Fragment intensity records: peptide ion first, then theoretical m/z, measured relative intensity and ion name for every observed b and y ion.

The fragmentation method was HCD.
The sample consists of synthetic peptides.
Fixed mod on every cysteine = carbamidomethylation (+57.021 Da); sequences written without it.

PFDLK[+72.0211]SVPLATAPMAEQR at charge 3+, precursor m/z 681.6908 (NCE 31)
[175.119,5] "y1"
[245.128,3] "b2"
[252.132,1] "y4 2+"
[303.178,11] "y2"
[317.652,1] "y5 2+"
[337.181,4] "b5 2+"
[360.155,16] "b3"
[366.179,28] "y6 2+"
[380.697,4] "b6 2+"
[401.697,1] "y7 2+"
[430.232,7] "b7 2+"
[432.220,1] "y3"
[473.239,4] "b4"
[478.758,15] "b8 2+"
[503.257,10] "y4"
[535.300,1] "b9 2+"
[570.819,2] "b10 2+"
[592.808,1] "y11 2+"
[621.342,2] "b11 2+"
[634.298,11] "y5"
[642.342,4] "y12 2+"
[673.356,17] "b5"
[731.350,100] "y6"
[760.388,11] "b6"
[785.917,1] "y14 2+"
[802.388,13] "y7"
[842.459,8] "y15 2+"
[859.456,14] "b7"
[903.435,15] "y8"
[956.509,1] "b8"
[974.472,11] "y9"
[1069.593,6] "b9"
[1087.556,4] "y10"
[1140.630,2] "b10"
[1184.609,6] "y11"
[1241.678,1] "b11"
[1312.715,1] "b12"

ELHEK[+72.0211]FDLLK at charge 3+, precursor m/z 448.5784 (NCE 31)
[130.602,1] "y2 2+"
[147.113,100] "y1"
[187.144,3] "y3 2+"
[244.658,4] "y4 2+"
[260.197,64] "y2"
[318.192,6] "y5 2+"
[355.179,2] "b5 2+"
[373.281,45] "y3"
[380.193,5] "b3"
[418.250,2] "y6 2+"
[486.227,1] "b7 2+"
[488.308,91] "y4"
[551.301,8] "y8 2+"
[599.311,4] "b9 2+"
[607.843,3] "y9 2+"
[635.376,35] "y5"
[709.352,5] "b5"
[835.492,1] "y6"
[856.420,1] "b6"
[964.535,3] "y7"
[971.447,2] "b7"
[1084.531,1] "b8"

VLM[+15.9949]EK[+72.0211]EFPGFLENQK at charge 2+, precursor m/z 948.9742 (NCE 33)
[147.113,5] "y1"
[213.160,15] "b2"
[275.171,4] "y2"
[360.195,17] "b3"
[389.214,22] "y3"
[466.745,1] "y8 2+"
[489.238,6] "b4"
[518.257,19] "y4"
[631.341,17] "y5"
[689.354,5] "b5"
[690.349,2] "b11 2+"
[704.859,2] "y11 2+"
[778.409,7] "y6"
[818.396,7] "b6"
[835.431,10] "y7"
[842.898,1] "y13 2+"
[899.440,1] "y14 2+"
[932.484,100] "y8"
[965.465,3] "b7"
[1062.518,6] "b8"
[1079.552,33] "y9"
[1119.539,1] "b9"
[1208.595,20] "y10"
[1266.608,1] "b10"
[1408.711,8] "y11"
[1537.753,9] "y12"
[1622.777,2] "b13"
[1684.789,1] "y13"

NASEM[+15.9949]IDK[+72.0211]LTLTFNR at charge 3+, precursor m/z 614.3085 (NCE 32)
[145.085,2] "y2 2+"
[175.119,89] "y1"
[186.087,57] "b2"
[269.143,5] "y4 2+"
[289.162,19] "y2"
[436.230,38] "y3"
[537.278,88] "y4"
[549.197,9] "b5"
[590.322,4] "y9 2+"
[650.362,79] "y5"
[662.281,20] "b6"
[751.410,100] "y6"
[777.308,10] "b7"
[828.419,2] "y13 2+"
[864.494,26] "y7"
[977.424,5] "b8"
[1064.610,1] "y8"
[1090.509,11] "b9"
[1179.637,3] "y9"
[1292.721,2] "y10"

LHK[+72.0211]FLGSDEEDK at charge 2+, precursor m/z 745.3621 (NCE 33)
[147.113,18] "y1"
[251.150,100] "b2"
[262.140,20] "y2"
[391.182,5] "y3"
[451.266,64] "b3"
[520.225,14] "y4"
[520.233,14] "y9 2+"
[598.335,13] "b4"
[635.252,6] "y5"
[688.820,33] "y11 2+"
[711.419,8] "b5"
[722.284,10] "y6"
[768.440,3] "b6"
[779.305,41] "y7"
[855.472,3] "b7"
[892.389,30] "y8"
[970.499,3] "b8"
[1039.458,56] "y9"
[1099.542,4] "b9"
[1228.584,2] "b10"
[1239.574,60] "y10"
[1343.611,2] "b11"

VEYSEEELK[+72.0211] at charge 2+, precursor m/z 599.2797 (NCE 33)
[229.118,54] "b2"
[392.182,3] "b3"
[461.261,12] "y3"
[590.303,19] "y4"
[719.346,16] "y5"
[806.378,42] "y6"
[969.441,100] "y7"
[1098.484,22] "y8"

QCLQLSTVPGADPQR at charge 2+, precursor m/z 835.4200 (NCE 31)
[175.119,45] "y1"
[289.096,28] "b2"
[303.178,1] "y2"
[400.230,93] "y3"
[402.181,25] "b3"
[515.257,9] "y4"
[530.239,7] "b4"
[586.294,2] "y5"
[643.316,14] "y6"
[643.323,14] "b5"
[691.375,1] "y13 2+"
[740.369,100] "y7"
[831.403,2] "b7"
[839.437,14] "y8"
[940.485,11] "y9"
[1027.517,42] "y10"
[1027.524,42] "b9"
[1140.601,23] "y11"
[1268.659,10] "y12"
[1270.610,3] "b12"
[1381.743,6] "y13"
[1495.721,1] "b14"
[1541.774,1] "y14"

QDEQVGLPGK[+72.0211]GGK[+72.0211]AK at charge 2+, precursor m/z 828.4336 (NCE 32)
[147.113,26] "y1"
[218.150,25] "y2"
[244.093,16] "b2"
[373.135,13] "b3"
[418.266,3] "y3"
[443.753,1] "y8 2+"
[475.287,6] "y4"
[501.194,15] "b4"
[532.309,9] "y5"
[600.262,7] "b5"
[657.284,6] "b6"
[732.425,4] "y6"
[770.368,1] "b7"
[886.499,100] "y8"
[999.583,12] "y9"
[1056.605,35] "y10"
[1124.558,2] "b10"
[1155.673,10] "y11"
[1238.601,1] "b12"
[1412.774,1] "y13"

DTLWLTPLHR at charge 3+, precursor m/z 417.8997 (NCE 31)
[156.593,2] "y2 2+"
[175.119,29] "y1"
[213.135,4] "y3 2+"
[217.082,35] "b2"
[261.661,47] "y4 2+"
[312.178,58] "y2"
[330.166,8] "b3"
[368.727,3] "y6 2+"
[425.262,16] "y3"
[461.767,8] "y7 2+"
[516.245,5] "b4"
[518.309,7] "y8 2+"
[522.315,100] "y4"
[623.362,59] "y5"
[629.329,1] "b5"
[730.377,1] "b6"
[736.446,48] "y6"
[922.526,3] "y7"

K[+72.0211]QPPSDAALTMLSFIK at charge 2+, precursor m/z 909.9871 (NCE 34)
[147.113,18] "y1"
[260.197,13] "y2"
[329.182,40] "b2"
[407.265,6] "y3"
[426.235,7] "b3"
[494.297,11] "y4"
[607.381,4] "y5"
[697.373,10] "y13 2+"
[738.422,6] "y6"
[745.900,100] "y14 2+"
[839.470,12] "y7"
[952.554,10] "y8"
[1023.591,9] "y9"
[1094.628,10] "y10"
[1209.655,4] "y11"
[1296.687,10] "y12"
[1393.740,19] "y13"
[1490.792,54] "y14"

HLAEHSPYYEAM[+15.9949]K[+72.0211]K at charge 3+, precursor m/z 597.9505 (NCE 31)
[147.113,88] "y1"
[226.119,18] "b4 2+"
[251.150,61] "b2"
[294.648,100] "b5 2+"
[322.187,17] "b3"
[338.164,92] "b6 2+"
[347.229,43] "y2"
[386.690,40] "b7 2+"
[451.230,76] "b4"
[468.222,41] "b8 2+"
[494.264,11] "y3"
[559.265,72] "y8 2+"
[565.301,50] "y4"
[588.289,80] "b5"
[602.781,9] "y9 2+"
[614.275,8] "b10 2+"
[671.311,8] "y10 2+"
[675.321,51] "b6"
[694.344,34] "y5"
[771.351,18] "y12 2+"
[857.407,63] "y6"
[1020.471,21] "y7"
[1117.523,26] "y8"
[1204.555,1] "y9"